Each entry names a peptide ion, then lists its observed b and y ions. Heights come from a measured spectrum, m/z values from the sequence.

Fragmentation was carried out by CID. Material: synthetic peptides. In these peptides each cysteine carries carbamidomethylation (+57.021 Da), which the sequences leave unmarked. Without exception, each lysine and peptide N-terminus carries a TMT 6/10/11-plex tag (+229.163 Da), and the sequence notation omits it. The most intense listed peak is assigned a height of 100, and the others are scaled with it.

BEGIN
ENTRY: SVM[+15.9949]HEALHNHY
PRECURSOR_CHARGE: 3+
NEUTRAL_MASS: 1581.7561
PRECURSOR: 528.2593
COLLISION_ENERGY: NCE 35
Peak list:
1013.53 (int. 1) "b7"
900.44 (int. 4) "b6"
883.41 (int. 4) "y7"
754.36 (int. 14) "y6"
701.35 (int. 17) "b10²⁺"
700.36 (int. 6) "b4"
683.33 (int. 6) "y5"
633.79 (int. 10) "y10²⁺"
632.82 (int. 9) "b9²⁺"
584.25 (int. 4) "y9²⁺"
575.80 (int. 7) "b8²⁺"
570.24 (int. 5) "y4"
563.31 (int. 9) "b3"
510.74 (int. 21) "y8²⁺"
507.27 (int. 100) "b7²⁺"
450.73 (int. 22) "b6²⁺"
442.21 (int. 3) "y7²⁺"
433.18 (int. 6) "y3"
416.27 (int. 6) "b2"
415.21 (int. 36) "b5²⁺"
377.69 (int. 2) "y6²⁺"
350.69 (int. 10) "b4²⁺"
342.17 (int. 1) "y5²⁺"
319.14 (int. 7) "y2"
317.20 (int. 2) "b1"
182.08 (int. 4) "y1"
END

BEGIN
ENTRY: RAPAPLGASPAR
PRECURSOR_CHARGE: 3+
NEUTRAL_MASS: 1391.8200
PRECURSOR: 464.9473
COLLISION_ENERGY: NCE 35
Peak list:
1050.63 (int. 2) "b9"
1007.56 (int. 1) "y11"
963.59 (int. 2) "b8"
936.53 (int. 5) "y10"
892.56 (int. 1) "b7"
839.47 (int. 1) "y9"
835.54 (int. 2) "b6"
768.44 (int. 28) "y8"
671.38 (int. 26) "y7"
625.40 (int. 17) "b4"
609.86 (int. 81) "b11²⁺"
574.34 (int. 7) "b10²⁺"
558.30 (int. 100) "y6"
554.36 (int. 2) "b3"
525.82 (int. 64) "b9²⁺"
504.29 (int. 2) "y11²⁺"
501.28 (int. 16) "y5"
482.30 (int. 21) "b8²⁺"
468.77 (int. 6) "y10²⁺"
457.31 (int. 3) "b2"
446.78 (int. 22) "b7²⁺"
430.24 (int. 16) "y4"
420.24 (int. 2) "y9²⁺"
418.27 (int. 28) "b6²⁺"
386.27 (int. 5) "b1"
384.72 (int. 27) "y8²⁺"
361.73 (int. 32) "b5²⁺"
343.21 (int. 10) "y3"
336.20 (int. 1) "y7²⁺"
313.20 (int. 28) "b4²⁺"
277.68 (int. 5) "b3²⁺"
246.16 (int. 1) "y2"
229.16 (int. 6) "b2²⁺"
215.62 (int. 7) "y4²⁺"
193.64 (int. 8) "b1²⁺"
175.12 (int. 23) "y1"
172.11 (int. 2) "y3²⁺"
END

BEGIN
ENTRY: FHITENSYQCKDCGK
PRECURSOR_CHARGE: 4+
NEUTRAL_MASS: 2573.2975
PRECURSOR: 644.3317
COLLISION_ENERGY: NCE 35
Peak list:
1221.61 (int. 2) "b8"
1058.55 (int. 4) "b7"
991.50 (int. 5) "b12²⁺"
974.47 (int. 26) "y12²⁺"
971.51 (int. 5) "b6"
933.98 (int. 2) "b11²⁺"
923.95 (int. 29) "y11²⁺"
859.42 (int. 57) "y10²⁺"
857.47 (int. 9) "b5"
802.40 (int. 47) "y9²⁺"
758.89 (int. 82) "y8²⁺"
755.35 (int. 12) "b10²⁺"
733.68 (int. 7) "b14³⁺"
733.36 (int. 3) "y14³⁺"
728.43 (int. 11) "b4"
714.68 (int. 17) "b13³⁺"
708.35 (int. 25) "y4"
687.68 (int. 8) "y13³⁺"
677.35 (int. 92) "y7²⁺"
675.34 (int. 29) "b9²⁺"
661.33 (int. 18) "b12³⁺"
649.98 (int. 4) "y12³⁺"
627.38 (int. 35) "b3"
622.99 (int. 46) "b11³⁺"
616.30 (int. 27) "y11³⁺"
613.33 (int. 100) "y6²⁺"
611.31 (int. 28) "b8²⁺"
593.33 (int. 43) "y3"
573.28 (int. 9) "y10³⁺"
535.27 (int. 9) "y9³⁺"
533.31 (int. 24) "y5²⁺"
529.78 (int. 47) "b7²⁺"
514.30 (int. 39) "b2"
506.26 (int. 15) "y8³⁺"
486.26 (int. 36) "b6²⁺"
451.91 (int. 10) "y7³⁺"
433.30 (int. 30) "y2"
429.24 (int. 19) "b5²⁺"
409.22 (int. 4) "y6³⁺"
377.24 (int. 8) "b1"
376.28 (int. 21) "y1"
364.72 (int. 17) "b4²⁺"
355.88 (int. 11) "y5³⁺"
354.68 (int. 2) "y4²⁺"
314.19 (int. 8) "b3²⁺"
297.17 (int. 4) "y3²⁺"
257.65 (int. 5) "b2²⁺"
END

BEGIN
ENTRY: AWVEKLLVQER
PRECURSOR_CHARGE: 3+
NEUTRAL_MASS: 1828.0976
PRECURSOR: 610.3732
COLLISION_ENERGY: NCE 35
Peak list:
1397.89 (int. 2) "b8"
1342.83 (int. 1) "y9"
1243.76 (int. 4) "y8"
1185.74 (int. 2) "b6"
1114.71 (int. 1) "y7"
828.00 (int. 81) "b10²⁺"
764.96 (int. 100) "y10²⁺"
763.48 (int. 41) "b9²⁺"
757.46 (int. 17) "y6"
715.40 (int. 30) "b4"
699.45 (int. 70) "b8²⁺"
671.92 (int. 37) "y9²⁺"
649.92 (int. 96) "b7²⁺"
644.37 (int. 15) "y5"
622.38 (int. 21) "y8²⁺"
593.37 (int. 66) "b6²⁺"
586.36 (int. 19) "b3"
557.86 (int. 89) "y7²⁺"
536.83 (int. 63) "b5²⁺"
531.29 (int. 20) "y4"
487.29 (int. 21) "b2"
432.22 (int. 10) "y3"
304.16 (int. 15) "y2"
301.21 (int. 26) "b1"
175.12 (int. 10) "y1"
END